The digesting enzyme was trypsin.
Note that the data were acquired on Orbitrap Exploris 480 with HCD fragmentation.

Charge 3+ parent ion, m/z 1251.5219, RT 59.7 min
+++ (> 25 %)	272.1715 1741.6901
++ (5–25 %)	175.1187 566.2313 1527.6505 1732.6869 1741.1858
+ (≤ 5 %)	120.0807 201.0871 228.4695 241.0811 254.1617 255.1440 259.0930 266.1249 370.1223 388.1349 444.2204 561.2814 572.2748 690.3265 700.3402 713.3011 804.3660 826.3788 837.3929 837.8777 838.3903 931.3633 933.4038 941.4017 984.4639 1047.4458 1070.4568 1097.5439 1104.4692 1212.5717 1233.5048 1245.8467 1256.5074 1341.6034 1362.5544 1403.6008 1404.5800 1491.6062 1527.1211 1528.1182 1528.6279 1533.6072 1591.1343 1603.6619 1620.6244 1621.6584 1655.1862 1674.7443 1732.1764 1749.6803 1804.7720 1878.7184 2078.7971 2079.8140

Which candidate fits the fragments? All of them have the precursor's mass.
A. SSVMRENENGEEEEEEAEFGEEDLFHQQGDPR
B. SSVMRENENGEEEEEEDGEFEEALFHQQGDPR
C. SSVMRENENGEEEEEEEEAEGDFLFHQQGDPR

(A)
Looking at matched b and y ions, we get 29 for A, 24 for B and 24 for C.

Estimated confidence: 0.99
Ions assigned: y2 at 272.1715; b30 2+ isotope at 1741.6901; b30 2+ at 1741.1858; b30-H2O 2+ isotope at 1732.6869; y1 at 175.1187; y6 at 700.3402; y7 isotope at 838.3903; y7 at 837.3929; y8 at 984.4639; y5 at 572.2748; b12 at 1362.5544; y2-NH3 at 255.1440; b11 at 1233.5048; b13 at 1491.6062; b18 isotope at 2079.8140; p-NH3 3+ at 1245.8467; b9 at 1047.4458; b8 at 933.4038; b14 at 1620.6244; b7 at 804.3660; y10 at 1212.5717; y2-H2O at 254.1617; b15 at 1749.6803; y14 at 1674.7443; b16 at 1878.7184; y11 at 1341.6034; b18 at 2078.7971; EE internal at 259.0930; b30-H2O 2+ at 1732.1764; b10 at 1104.4692; y14 2+ at 837.8777; EE-H2O internal at 241.0811; imm. F at 120.0807; EEE-H2O internal at 370.1223; y9 at 1097.5439; b5 at 561.2814; b27 2+ at 1591.1343; y4 at 444.2204; b6 at 690.3265; b26 2+ at 1527.1211; HQ internal at 266.1249; EEE internal at 388.1349; b16-NH3 2+ at 931.3633; EA internal at 201.0871; b28 2+ at 1655.1862